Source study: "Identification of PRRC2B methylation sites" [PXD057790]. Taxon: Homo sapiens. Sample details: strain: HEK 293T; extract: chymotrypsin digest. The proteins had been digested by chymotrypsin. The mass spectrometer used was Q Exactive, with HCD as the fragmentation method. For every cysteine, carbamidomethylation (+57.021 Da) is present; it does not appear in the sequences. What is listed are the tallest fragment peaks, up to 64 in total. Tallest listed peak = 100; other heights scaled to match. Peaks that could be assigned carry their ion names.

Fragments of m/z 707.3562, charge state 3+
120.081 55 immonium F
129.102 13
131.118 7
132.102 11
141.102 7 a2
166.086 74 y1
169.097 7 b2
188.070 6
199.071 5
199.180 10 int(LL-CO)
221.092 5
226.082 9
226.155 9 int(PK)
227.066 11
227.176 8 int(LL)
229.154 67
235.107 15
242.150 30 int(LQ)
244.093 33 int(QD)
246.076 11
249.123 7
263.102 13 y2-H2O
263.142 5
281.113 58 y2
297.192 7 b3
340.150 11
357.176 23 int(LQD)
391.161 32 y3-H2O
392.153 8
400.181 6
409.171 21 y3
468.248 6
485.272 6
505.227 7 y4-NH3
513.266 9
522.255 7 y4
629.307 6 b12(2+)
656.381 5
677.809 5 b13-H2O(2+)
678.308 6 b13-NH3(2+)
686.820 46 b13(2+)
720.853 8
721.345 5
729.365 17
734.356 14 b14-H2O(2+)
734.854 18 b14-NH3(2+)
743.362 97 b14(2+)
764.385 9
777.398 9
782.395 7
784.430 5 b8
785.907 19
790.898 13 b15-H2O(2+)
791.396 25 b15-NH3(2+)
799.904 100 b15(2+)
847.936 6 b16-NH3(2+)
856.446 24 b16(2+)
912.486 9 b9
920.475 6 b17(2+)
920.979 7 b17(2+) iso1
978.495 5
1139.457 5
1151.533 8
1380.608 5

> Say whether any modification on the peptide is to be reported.
No, nothing to report.

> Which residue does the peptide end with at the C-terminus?
Phenylalanine, symbol F.

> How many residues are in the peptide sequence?
The peptide is 19 residues long.

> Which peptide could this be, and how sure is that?
APKGSSKQQSEEDLLLQDF, 0.99